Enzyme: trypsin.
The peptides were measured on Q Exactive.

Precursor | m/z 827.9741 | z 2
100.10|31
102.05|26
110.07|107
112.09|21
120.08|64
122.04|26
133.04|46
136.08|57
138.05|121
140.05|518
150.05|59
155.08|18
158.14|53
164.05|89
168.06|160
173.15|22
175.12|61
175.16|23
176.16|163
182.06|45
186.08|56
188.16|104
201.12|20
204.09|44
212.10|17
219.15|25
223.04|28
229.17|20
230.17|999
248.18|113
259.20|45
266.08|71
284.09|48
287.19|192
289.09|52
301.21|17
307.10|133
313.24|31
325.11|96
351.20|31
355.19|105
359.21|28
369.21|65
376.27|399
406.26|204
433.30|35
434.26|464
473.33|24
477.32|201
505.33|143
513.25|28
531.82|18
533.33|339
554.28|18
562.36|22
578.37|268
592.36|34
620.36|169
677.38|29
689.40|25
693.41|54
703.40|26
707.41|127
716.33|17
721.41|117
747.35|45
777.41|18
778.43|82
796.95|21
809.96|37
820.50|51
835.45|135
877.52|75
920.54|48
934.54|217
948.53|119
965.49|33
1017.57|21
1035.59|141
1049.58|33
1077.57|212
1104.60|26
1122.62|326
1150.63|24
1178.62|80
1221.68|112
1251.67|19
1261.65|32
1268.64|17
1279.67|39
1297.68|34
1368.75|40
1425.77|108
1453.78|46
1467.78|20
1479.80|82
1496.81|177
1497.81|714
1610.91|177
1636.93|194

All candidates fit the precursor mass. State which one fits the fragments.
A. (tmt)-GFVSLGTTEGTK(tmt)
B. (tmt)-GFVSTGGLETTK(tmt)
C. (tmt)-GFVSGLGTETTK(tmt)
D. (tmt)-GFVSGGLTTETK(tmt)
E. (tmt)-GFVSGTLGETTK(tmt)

(tmt)-GFVSTGGLETTK(tmt), choice B. Matched ions (b and y): 12 for A, 22 for B, 17 for C, 16 for D and 19 for E.

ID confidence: 0.99
Annotation:
ion	m/z
imm. E	102.05
imm. F	120.08
cleaved tag	230.17
a1	259.20
b1	287.19
y1	376.27
a2	406.26
b2	434.26
y2	477.32
a3	505.33
b3	533.33
y3	578.37
a4	592.36
b4	620.36
y4-H2O	689.40
a5	693.41
b5-H2O	703.40
y4	707.41
b5	721.41
b6	778.43
y5	820.50
b7	835.45
y6	877.52
a8	920.54
y7	934.54
b8	948.53
y8-H2O	1017.57
y8	1035.59
a9	1049.58
b9	1077.57
y9-H2O	1104.60
y9	1122.62
a10	1150.63
b10	1178.62
y10	1221.68
a11	1251.67
b11-H2O	1261.65
b11	1279.67
y11	1368.75